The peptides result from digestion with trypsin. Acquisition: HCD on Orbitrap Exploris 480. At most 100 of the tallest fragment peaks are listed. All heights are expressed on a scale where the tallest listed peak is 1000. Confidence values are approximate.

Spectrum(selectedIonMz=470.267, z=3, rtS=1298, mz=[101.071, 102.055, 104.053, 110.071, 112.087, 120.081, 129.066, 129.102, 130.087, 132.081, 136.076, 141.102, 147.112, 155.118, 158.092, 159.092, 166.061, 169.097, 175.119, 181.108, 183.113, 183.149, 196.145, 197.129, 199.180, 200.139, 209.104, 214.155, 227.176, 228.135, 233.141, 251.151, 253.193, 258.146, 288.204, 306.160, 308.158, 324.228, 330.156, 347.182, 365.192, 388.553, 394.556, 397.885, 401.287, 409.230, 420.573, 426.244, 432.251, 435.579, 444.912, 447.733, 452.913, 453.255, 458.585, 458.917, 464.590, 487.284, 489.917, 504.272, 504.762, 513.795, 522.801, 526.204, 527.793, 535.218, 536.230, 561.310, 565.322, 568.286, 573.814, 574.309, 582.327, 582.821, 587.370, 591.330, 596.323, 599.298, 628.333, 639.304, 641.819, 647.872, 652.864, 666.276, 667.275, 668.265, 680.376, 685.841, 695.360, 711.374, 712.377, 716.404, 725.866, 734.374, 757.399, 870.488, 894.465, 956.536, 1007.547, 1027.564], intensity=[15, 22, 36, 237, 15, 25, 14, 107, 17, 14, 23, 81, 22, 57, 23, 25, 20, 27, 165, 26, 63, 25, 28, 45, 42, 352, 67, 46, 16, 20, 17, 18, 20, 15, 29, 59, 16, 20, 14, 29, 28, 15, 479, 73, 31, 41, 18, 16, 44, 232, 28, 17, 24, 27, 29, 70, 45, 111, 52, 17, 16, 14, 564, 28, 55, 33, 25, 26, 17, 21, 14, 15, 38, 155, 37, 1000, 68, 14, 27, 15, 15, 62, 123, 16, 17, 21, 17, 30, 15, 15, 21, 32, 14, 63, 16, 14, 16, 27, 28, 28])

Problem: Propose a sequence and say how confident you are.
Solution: NIHATREWILR
Confidence: very high
Competing matches: none in contention

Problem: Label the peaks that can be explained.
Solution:
- 175.12: y1
- 288.20: y2
- 401.29: y3
- 587.37: y4
- 716.40: y5
- 487.28: y7^2+
- 522.80: y8^2+
- 591.33: y9^2+
- 394.56: y9^3+
- 647.87: y10^2+
- 432.25: y10^3+
- 228.14: b2
- 365.19: b3
- 504.76: b8^2+
- 158.09: y1-17
- 956.54: y7-17
- 1027.56: y8-17
- 513.80: y8-18^2+
- 582.33: y9-18^2+
- 582.82: y9-17^2+
- 347.18: b3-18
- 200.14: a2
- 464.59: precursor-17^3+
- 181.11: internal HA-28
- 199.18: internal IL-28
- 209.10: internal HA
- 227.18: internal IL
- 251.15: internal IH
- 102.06: immonium E
- 110.07: immonium H
- 112.09: immonium R-17
- 159.09: immonium W